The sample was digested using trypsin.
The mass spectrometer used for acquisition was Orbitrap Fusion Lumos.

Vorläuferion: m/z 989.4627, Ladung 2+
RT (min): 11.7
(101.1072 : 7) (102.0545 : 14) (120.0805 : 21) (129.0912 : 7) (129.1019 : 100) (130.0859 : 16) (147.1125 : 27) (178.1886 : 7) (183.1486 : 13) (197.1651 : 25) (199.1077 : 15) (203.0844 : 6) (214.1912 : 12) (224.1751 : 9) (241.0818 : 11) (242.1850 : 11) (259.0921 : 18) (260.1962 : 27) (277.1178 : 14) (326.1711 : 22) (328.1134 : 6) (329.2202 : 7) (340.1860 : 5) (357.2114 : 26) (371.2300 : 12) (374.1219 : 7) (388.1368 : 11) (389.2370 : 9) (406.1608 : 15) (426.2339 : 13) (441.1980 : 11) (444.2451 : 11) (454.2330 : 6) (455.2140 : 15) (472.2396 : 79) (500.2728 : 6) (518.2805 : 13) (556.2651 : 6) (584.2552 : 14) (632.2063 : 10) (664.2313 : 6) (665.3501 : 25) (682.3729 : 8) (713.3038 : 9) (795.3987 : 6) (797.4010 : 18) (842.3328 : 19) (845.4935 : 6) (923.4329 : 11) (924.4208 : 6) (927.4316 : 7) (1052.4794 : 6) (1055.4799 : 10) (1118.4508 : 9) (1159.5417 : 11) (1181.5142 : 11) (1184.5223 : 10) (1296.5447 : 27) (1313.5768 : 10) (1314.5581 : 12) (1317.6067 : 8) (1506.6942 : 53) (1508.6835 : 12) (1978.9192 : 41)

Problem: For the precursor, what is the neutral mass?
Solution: The expression (m/z − 1.00728) × 2 evaluates to 1976.911 Da.

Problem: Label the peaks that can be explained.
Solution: 101.11 (a1+); 102.05 (immonium E); 120.08 (immonium F); 129.10 (y1-H2O+); 130.09 (y1-NH3+); 147.11 (y1+); 214.19 (a2+); 224.18 (b2-H2O+); 241.08 (internal-EE-H2O); 242.19 (b2+); 259.09 (internal-EE); 260.20 (y2+); 277.12 (internal-EF); 326.17 (internal-DPI); 328.11 (internal-DDP); 329.22 (a3+); 340.19 (b3-NH3+); 357.21 (b3+); 371.23 (y3-H2O+); 388.14 (internal-EEE); 389.24 (y3+); 406.16 (internal-EEF); 441.20 (internal-IDDP); 444.25 (a4+); 454.23 (b4-H2O+); 455.21 (b4-NH3+); 472.24 (b4+); 500.27 (y4-H2O+); 518.28 (y4+); 584.26 (b10-NH3++); 665.35 (y5+); 682.37 (b6+); 797.40 (b7+); 923.43 (y7+); 1052.48 (y8+); 1055.48 (b9+); 1181.51 (y9+); 1184.52 (b10+); 1296.54 (y10+); 1313.58 (b11+); 1506.69 (y12+)

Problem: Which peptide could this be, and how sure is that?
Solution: KIDDPIDEEEEFEELK - secure

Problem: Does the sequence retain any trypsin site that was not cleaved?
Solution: Number missed: 1, directly after K1.